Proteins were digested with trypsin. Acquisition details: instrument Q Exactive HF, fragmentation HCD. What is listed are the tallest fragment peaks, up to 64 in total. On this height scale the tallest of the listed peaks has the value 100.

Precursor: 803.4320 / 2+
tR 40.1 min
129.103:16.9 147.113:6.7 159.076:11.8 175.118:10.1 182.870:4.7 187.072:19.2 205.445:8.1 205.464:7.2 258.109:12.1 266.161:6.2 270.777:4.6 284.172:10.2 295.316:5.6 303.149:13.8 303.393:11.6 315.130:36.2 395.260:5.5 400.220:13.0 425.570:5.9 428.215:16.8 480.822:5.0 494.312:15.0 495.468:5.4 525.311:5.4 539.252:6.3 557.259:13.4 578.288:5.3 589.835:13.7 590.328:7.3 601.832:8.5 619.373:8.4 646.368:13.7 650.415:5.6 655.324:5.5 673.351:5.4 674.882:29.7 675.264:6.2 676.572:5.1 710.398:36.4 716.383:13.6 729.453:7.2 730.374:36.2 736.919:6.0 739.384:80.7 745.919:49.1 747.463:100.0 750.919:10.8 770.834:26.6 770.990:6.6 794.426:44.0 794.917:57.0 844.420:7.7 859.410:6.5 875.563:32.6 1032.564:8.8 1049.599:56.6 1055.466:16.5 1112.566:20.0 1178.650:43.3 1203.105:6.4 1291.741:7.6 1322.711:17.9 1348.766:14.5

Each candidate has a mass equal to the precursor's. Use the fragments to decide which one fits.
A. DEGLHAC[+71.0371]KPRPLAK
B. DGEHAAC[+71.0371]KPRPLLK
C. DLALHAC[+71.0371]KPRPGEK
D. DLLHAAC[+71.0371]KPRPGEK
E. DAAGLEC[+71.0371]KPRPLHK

Chosen: E (DAAGLEC[+71.0371]KPRPLHK).

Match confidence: very likely
Labelled peaks: y6 = 747.463, precursor-NH3^2 = 794.917, y8 = 1049.599, y13^2 = 745.919, precursor-H2O^2 = 794.426, y9 = 1178.650, y12^2 = 710.398, b13^2 = 730.374, b4 = 315.130, y7 = 875.563, y11^2 = 674.882, b10 = 1112.566, b2 = 187.072, b12 = 1322.711, y1-H2O = 129.103, b5 = 428.215, y4 = 494.312, y11 = 1348.766, internal-C[+71.0371]K = 303.149, y10^2 = 646.368, y9^2 = 589.835, b6 = 557.259, a5 = 400.220, b3 = 258.109, a2 = 159.076, y2 = 284.172, y8-NH3 = 1032.564, y10 = 1291.741, y1 = 147.113, b8 = 859.410, b6-H2O = 539.252, y2-H2O = 266.161, y13-H2O^2 = 736.919, y5 = 650.415, y8^2 = 525.311